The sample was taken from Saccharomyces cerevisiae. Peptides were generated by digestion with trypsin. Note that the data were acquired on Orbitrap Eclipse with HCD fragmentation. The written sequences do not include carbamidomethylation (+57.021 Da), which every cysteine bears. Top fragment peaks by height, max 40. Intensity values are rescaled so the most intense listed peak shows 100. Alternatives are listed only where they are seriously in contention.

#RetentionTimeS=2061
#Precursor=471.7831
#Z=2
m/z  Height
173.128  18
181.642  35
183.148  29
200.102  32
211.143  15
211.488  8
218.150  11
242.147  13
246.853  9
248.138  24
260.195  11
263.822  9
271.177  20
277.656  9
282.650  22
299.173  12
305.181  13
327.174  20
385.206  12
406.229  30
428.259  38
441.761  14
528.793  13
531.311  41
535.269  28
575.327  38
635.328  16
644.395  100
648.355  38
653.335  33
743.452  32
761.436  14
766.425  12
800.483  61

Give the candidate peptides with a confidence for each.
AAGVLGDVIK
Estimated confidence: confident
Other candidates: nothing close

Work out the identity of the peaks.
  644.395 y6
  800.483 y8
  531.311 y5
  200.102 b3
  271.177 a4
  385.206 internal VLGD
  299.173 b4
  260.195 y2

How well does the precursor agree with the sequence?
From the calculated m/z, 471.7846, an error of -3.1 ppm follows.

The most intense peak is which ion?
m/z 644.395, ion y6, the last 6 residues (LGDVIK), charge 1+.

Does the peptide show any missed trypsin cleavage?
No missed sites.

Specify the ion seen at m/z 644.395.
The m/z 644.395 peak is y6, meaning the last 6 residues (LGDVIK), charge 1+.